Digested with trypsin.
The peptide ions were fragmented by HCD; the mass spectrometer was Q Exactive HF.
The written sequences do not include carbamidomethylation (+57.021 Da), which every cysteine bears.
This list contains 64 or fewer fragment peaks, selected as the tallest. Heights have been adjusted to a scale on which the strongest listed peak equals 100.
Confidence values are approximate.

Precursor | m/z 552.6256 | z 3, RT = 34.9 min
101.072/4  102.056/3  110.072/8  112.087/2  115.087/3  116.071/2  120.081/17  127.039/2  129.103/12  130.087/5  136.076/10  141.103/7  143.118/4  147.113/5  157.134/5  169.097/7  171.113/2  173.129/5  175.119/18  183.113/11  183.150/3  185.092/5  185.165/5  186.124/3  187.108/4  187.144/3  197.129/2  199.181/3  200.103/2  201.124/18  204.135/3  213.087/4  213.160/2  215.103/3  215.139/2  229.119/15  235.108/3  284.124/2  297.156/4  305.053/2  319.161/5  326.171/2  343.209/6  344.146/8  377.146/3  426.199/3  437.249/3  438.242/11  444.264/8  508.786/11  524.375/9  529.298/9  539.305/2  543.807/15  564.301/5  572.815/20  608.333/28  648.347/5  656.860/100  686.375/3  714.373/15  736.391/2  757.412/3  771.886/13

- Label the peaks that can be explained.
  175.119 y1 | 343.209 y3 | 444.264 y8^2+ | 508.786 y9^2+ | 572.815 y10^2+ | 608.333 y11^2+ | 656.860 y12^2+ | 438.242 y12^3+ | 714.373 y13^2+ | 771.886 y14^2+ | 229.119 b2 | 344.146 b3 | 539.305 y5-NH3 | 686.375 y6-NH3 | 757.412 y7-NH3 | 564.301 y10-NH3^2+ | 648.347 y12-NH3^2+ | 201.124 a2 | 141.103 internal PA-CO | 169.097 internal PA | 185.092 internal DP-CO | 200.103 internal AQ | 213.087 internal DP | 284.124 internal DPA | 297.156 internal PAQ | 426.199 internal PAQE | 101.072 immonium Q | 102.056 immonium E | 112.087 immonium R-NH3 | 120.081 immonium F

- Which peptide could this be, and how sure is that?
  * LDDPAQELAFGRPAR, firm